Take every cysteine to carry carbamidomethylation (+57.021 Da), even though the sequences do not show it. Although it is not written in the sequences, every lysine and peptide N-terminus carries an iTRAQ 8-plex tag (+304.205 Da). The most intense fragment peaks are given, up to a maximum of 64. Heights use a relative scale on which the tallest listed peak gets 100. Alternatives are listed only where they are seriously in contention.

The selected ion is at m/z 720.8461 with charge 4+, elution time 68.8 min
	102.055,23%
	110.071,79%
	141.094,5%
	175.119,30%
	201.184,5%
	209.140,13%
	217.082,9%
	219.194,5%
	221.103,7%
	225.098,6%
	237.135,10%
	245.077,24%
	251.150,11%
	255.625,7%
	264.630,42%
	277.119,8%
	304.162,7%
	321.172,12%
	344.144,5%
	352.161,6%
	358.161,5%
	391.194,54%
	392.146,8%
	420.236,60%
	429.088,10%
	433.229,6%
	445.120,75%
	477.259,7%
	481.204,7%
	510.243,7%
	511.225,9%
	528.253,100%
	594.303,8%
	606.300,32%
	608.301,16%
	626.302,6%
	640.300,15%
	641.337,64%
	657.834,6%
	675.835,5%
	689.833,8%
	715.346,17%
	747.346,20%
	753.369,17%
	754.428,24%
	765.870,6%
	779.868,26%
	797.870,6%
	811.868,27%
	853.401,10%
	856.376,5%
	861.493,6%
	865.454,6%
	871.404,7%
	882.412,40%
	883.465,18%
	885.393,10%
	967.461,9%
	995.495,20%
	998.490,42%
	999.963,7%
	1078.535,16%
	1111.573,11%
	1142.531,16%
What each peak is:
y1 +R: 175.119
y2 +E: 304.162
y3 +S: 391.194
y4 +H: 528.253
y4++: 264.630
y5 +L: 641.337
y5++: 321.172
y6 +L: 754.428
y7 +E: 883.465
y8 +D: 998.490
y9 +I: 1111.573
b1 +N(deam): 420.236
b2 +G: 477.259
b3 +E: 606.300
b4 +F: 753.369
b5 +E: 882.412
b6 +L: 995.495
b7 +M(ox): 1142.531
b8++ +H: 640.300
b9++ +V: 689.833
b10++ +D: 747.346
b11++ +E: 811.868
b12++ +F: 885.393
y4-H2O: 510.243
y4-NH3: 511.225
y4-H2O++: 255.625
y7-H2O: 865.454
y7-H2O++: 433.229
b7-CH4SO: 1078.535
int HV-CO: 209.140
int SE: 217.082
int HS: 225.098
int HV: 237.135
int DE: 245.077
int LH: 251.150
int EF: 277.119
int VDE: 344.144
int HVD: 352.161
int IDE: 358.161
int DEF: 392.146
int HVDE: 481.204
imm E: 102.055
imm H: 110.071
Candidates, best first:
  N(deam)GEFELM(ox)HVDEFIDELLHSER (95%)
Formula: C119[13C]7H190N31[15N]O43S | Monoisotopic mass: 2879.3590 Da | Error: -1.3 ppm | Matched intensity: 79% | Bond coverage: 20 of 20 | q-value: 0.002 | Observed mass: 2879.355 Da | Residues the ladder does not order: none

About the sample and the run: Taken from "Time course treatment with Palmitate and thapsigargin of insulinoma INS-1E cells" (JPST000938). Sample species: Rattus rattus. Experimental condition: material: INS-1E insulinoma cells; strain: INS-1E. Proteins were digested with trypsin. The instrument was LTQ Orbitrap Velos, and the fragmentation method was HCD.